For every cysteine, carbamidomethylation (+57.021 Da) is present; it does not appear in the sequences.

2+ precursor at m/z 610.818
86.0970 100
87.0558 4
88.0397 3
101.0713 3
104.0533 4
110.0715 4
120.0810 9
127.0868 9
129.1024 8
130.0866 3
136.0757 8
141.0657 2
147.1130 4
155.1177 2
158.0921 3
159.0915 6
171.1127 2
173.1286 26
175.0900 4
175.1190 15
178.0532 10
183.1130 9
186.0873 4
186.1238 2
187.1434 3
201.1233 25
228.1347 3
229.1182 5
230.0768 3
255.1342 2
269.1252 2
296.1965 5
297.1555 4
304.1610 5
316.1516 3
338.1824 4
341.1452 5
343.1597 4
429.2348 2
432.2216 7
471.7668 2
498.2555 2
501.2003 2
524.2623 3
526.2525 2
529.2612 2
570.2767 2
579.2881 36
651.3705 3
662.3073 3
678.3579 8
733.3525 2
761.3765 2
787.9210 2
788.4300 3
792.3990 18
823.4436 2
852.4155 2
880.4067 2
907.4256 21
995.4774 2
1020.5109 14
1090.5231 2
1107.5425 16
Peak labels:
175.1190: y1+ +R
304.1610: y2+ +E
432.2216: y3+ +Q
579.2881: y4+ +F
678.3579: y5+ +V
792.3990: y6+ +N
907.4256: y7+ +D
1020.5109: y8+ +L
1107.5425: y9+ +S
201.1233: b2+ +IS
429.2348: b4+ +LD
158.0921: y1-NH3+
1090.5231: y9-NH3+
183.1130: b2-H2O+
296.1965: b3-H2O+
526.2525: b5-NH3+
173.1286: a2+
229.1182: internal-LD
230.0768: internal-DN
316.1516: internal-SLD
343.1597: internal-LDN
86.0970: imm L/I
87.0558: imm N
88.0397: imm D
101.0713: imm Q
120.0810: imm F
Likeliest peptide: ISLDNVFQER
Conf.: 0.99
Modified residues: none
Formula: C53H85N15O18
Calculated monoisotopic mass: 1219.6197 Da
Bonds covered: 9 of 9
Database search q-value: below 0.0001
Protein's organism: Nematostella vectensis

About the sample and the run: The sample comes from Nematostella vectensis. The peptides come from proteins digested with trypsin. Acquisition: HCD on Q Exactive.